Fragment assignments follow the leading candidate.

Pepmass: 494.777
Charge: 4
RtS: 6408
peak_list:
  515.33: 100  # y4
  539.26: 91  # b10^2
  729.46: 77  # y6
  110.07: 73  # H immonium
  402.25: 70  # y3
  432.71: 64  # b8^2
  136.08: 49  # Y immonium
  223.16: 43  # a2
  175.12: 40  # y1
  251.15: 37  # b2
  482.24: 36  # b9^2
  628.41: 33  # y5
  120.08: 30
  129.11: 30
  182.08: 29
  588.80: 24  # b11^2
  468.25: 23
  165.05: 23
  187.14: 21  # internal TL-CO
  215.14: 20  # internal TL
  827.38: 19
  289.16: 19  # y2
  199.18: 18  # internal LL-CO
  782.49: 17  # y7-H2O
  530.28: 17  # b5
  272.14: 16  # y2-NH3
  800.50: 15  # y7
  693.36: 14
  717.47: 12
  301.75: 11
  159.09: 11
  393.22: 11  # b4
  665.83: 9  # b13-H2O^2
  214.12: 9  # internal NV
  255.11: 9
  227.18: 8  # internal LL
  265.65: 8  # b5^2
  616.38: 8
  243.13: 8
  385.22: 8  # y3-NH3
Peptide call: HIAAHYGNVNVATLLLNR
Conf.: secure, 99%
Modified residues: none | Backbone bonds with an ion: 13 of 17 | Protein: Ankyrin-2 (ANK2, Q01484) | Protein positions: 238-255 | Species: Homo sapiens | Stretches of unproven order: H1-I2, Y6-N8

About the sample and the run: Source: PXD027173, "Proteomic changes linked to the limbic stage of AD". Organism of origin: Homo sapiens. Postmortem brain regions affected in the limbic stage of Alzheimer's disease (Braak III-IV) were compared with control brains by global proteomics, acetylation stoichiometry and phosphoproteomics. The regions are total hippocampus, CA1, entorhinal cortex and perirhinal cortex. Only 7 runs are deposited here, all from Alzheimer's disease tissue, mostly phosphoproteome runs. Conditions of this sample: material: brain tissue, entorhinal cortex; clinical group: Alzheimer's disease (Braak stage III-IV); extract: NAS-d3 chemical acetylation, unenriched peptides (global proteome and acetylome). Protein digestion was performed with trypsin. Peptides were fragmented with HCD and the spectra were recorded on Q Exactive HF.